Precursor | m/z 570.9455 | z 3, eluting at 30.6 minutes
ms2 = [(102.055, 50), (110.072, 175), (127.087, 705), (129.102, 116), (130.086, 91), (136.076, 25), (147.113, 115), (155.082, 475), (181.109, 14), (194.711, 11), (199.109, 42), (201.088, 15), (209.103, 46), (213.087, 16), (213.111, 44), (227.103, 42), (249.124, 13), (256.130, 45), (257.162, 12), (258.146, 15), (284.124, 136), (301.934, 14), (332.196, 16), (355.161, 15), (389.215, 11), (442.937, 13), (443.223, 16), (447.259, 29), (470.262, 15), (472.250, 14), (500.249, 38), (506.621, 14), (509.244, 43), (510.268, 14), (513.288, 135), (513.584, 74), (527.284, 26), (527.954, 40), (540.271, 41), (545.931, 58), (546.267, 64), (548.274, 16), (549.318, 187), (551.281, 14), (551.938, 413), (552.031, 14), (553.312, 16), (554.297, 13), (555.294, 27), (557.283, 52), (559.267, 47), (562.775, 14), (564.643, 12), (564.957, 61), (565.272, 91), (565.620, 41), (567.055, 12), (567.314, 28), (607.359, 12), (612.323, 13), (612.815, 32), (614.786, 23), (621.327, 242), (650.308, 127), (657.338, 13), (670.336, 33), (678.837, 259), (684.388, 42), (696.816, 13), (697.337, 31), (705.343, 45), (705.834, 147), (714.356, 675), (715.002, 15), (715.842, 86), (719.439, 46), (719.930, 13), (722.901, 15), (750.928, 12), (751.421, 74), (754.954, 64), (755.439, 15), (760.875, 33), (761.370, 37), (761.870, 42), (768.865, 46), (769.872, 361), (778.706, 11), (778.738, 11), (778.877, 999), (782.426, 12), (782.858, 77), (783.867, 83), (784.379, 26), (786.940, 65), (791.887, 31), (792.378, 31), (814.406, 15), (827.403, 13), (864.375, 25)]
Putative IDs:
- GPEADSEWRRGPPEK, 99%
Calculated mass: 1709.8121 Da
Intensity explained: 66%
Source protein: Eukaryotic translation initiation factor 3 subunit A (Eif3a, P23116)
Taxon: Mus musculus
Measured neutral mass: 1709.815 Da
Fragment annotation:
| m/z | ion |
|---|---|
| 147.113 | y1 |
| 470.262 | y4 |
| 527.284 | y5 |
| 513.288 | y8^2+ |
| 621.327 | y10^2+ |
| 678.837 | y11^2+ |
| 714.356 | y12^2+ |
| 778.877 | y13^2+ |
| 827.403 | y14^2+ |
| 551.938 | y14^3+ |
| 155.082 | b2 |
| 284.124 | b3 |
| 355.161 | b4 |
| 782.858 | b14^2+ |
| 129.102 | y1-H2O |
| 130.086 | y1-NH3 |
| 258.146 | y2-H2O |
| 612.323 | y10-H2O^2+ |
| 612.815 | y10-NH3^2+ |
| 705.343 | y12-H2O^2+ |
| 769.872 | y13-H2O^2+ |
| 127.087 | a2 |
| 256.130 | a3 |
| 565.272 | p-NH3^3+ |
| 199.109 | internal-PE-CO |
| 201.088 | internal-EA |
| 227.103 | internal-PE |
| 102.055 | E immonium |

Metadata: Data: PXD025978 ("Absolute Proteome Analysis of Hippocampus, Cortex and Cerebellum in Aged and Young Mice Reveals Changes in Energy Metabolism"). The sample was prepared from Mus musculus. Conditions of this sample: strain: C57BL/10J; extract: SDS lysate, MED FASP LysC and trypsin digest. Proteins were digested with trypsin. Run on Q Exactive HF, fragmented with HCD.